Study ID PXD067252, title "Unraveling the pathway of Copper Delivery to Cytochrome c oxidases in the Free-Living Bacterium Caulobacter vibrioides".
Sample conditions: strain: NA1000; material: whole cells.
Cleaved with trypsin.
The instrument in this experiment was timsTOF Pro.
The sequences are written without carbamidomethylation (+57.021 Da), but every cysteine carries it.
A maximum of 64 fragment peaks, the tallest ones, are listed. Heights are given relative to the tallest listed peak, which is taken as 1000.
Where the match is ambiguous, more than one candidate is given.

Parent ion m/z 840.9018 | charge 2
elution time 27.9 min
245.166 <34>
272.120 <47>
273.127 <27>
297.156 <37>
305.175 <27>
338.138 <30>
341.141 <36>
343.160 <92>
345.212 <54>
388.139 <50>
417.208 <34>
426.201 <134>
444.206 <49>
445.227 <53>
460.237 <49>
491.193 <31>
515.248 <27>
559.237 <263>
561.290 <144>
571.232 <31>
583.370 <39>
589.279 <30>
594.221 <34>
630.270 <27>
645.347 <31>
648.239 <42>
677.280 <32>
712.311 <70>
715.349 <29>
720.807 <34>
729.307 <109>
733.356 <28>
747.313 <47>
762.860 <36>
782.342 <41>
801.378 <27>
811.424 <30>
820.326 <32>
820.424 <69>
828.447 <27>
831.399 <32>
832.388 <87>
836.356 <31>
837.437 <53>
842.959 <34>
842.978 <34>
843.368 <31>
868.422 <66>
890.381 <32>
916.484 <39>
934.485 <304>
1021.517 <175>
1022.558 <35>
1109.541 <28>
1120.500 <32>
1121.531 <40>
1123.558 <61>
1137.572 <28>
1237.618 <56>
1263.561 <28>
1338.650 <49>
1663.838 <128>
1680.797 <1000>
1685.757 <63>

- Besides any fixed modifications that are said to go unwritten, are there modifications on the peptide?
  No, nothing to report.

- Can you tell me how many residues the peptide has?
  Length: 16 residues.

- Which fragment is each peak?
  345.212: y3 +TPK
460.237: y4 +D
561.290: y5 +T
837.437: y7 +YI
934.485: y8 +P
1021.517: y9 +S
1237.618: y11 +DT
1338.650: y12 +T
762.860: y14^2 +DA
272.120: b3 +VGD
343.160: b4 +A
444.206: b5 +T
559.237: b6 +D
747.313: b8 +TS
1120.500: b11 +PYI
820.424: y7-NH3
916.484: y8-H2O
426.201: b5-H2O
729.307: b8-H2O
832.388: parent-NH3^2
1680.797: parent

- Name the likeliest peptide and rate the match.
  - VGDATDTSPYITDTPK (almost certain, 99%)

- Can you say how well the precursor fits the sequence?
  The calculated m/z is 840.9018, so the error is 0.0 ppm.